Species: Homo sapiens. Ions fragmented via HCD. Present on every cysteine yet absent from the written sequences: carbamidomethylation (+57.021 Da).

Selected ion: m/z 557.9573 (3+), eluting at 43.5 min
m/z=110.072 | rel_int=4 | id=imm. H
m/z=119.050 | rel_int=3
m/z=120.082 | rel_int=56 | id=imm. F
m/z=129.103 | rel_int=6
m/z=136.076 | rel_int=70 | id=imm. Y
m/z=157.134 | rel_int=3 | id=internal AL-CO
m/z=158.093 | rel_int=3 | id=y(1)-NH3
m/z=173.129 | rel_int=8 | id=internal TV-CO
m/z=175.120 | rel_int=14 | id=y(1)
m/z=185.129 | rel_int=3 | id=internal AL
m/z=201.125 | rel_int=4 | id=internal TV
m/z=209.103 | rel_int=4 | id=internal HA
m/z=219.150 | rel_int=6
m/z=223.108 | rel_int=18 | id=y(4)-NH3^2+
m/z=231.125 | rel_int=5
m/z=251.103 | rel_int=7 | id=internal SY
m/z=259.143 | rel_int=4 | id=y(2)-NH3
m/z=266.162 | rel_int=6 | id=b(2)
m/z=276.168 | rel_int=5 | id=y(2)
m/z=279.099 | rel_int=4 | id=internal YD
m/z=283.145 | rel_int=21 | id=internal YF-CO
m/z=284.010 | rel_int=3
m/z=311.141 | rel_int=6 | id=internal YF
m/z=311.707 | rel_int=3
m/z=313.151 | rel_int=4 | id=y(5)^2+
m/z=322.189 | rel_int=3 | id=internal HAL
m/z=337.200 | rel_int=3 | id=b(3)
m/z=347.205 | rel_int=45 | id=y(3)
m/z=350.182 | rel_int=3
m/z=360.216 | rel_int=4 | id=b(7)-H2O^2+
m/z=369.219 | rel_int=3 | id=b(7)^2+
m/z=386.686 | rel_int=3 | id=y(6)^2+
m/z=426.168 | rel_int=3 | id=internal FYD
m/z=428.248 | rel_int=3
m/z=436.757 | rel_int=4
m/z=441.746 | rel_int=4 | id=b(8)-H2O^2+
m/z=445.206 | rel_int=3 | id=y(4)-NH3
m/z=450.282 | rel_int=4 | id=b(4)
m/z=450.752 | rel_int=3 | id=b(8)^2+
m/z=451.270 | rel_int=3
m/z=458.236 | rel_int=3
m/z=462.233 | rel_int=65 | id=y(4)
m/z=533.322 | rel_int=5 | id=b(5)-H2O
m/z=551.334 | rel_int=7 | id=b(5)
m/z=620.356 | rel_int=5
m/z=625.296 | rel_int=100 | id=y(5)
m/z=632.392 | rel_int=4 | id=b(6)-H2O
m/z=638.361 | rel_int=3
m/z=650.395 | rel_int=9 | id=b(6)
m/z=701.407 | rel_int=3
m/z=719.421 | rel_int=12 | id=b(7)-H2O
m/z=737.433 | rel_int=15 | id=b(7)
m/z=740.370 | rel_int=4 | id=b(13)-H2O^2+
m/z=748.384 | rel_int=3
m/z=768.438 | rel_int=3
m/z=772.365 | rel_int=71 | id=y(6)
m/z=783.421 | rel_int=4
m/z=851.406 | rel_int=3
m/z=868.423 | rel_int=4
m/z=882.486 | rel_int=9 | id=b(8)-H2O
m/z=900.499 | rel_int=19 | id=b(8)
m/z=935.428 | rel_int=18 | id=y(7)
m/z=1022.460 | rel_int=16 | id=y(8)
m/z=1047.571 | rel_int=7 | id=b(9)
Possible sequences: {"KHALTVSYFYDATR": "almost certain"}
Elemental formula: C77H114N20O22
Error: +5.0 ppm
Matched intensity: 91%
Bonds covered: 12 of 13
Protein: Homer protein homolog 3 (HOMER3, Q9NSC5)
Position in protein: 32-45
Observed mass: 1670.850 Da
Order not shown by the fragments: K1-H2